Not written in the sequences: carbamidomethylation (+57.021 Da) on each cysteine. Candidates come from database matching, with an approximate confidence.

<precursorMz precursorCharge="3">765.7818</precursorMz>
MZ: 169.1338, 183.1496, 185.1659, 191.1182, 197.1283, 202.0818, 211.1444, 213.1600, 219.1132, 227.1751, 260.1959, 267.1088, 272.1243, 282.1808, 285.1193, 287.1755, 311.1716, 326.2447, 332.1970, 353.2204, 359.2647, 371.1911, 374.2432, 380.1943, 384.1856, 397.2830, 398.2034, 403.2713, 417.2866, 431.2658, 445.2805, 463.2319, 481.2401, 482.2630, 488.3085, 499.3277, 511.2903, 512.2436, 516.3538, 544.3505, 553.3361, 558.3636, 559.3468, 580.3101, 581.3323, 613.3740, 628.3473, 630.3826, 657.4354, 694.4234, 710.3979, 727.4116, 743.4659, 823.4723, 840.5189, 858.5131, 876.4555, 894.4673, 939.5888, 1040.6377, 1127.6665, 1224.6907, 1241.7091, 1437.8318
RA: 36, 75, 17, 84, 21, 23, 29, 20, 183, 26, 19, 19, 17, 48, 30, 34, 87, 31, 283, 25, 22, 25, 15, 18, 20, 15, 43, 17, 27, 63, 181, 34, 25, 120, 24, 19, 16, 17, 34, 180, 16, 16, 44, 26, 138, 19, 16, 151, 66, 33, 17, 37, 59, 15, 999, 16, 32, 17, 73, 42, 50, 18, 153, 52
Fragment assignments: y8 840.52, b3 332.20, b2 219.11, b4 445.28, b5 544.35, y12 1241.71, y6 630.38, internal PIAAEV 581.33, internal PIAAE 482.26, internal NPV 311.17, a2 191.12, internal PI-CO 183.15, y9 939.59, b6 657.44, y7 743.47, y14 1437.83, y11 1127.67, internal PIA 282.18, y5 559.35, internal SNPV 398.20, y10 1040.64, internal PV-CO 169.13, a5 516.35, internal ILV 326.24, internal PI 211.14, a4 417.29, internal IL 227.18, internal PIAA 353.22, internal AAEV 371.19, y4 488.31, internal SN 202.08, y3 359.26, internal PV 197.13, internal LV 213.16, y2 260.20, y12-NH3 1224.69, internal LV-CO 185.17, internal AAE 272.12, b8 858.51, internal FIL 374.24
Sequence: AFILVISNPVNSTVPIAAEVLK, probability 0.99
Modifications: none; Molecular formula: C107H179N25O30; Matched intensity: 86%; Backbone bonds with an ion: 17 of 21; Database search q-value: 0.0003; Neutral mass: 2294.324 Da

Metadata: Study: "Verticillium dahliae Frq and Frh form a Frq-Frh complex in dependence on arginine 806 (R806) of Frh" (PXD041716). Species: Verticillium dahliae JR2. Digestion was done with trypsin. Data were collected on Q Exactive HF. The software merged each recognised isotope cluster into one peak at charge 1.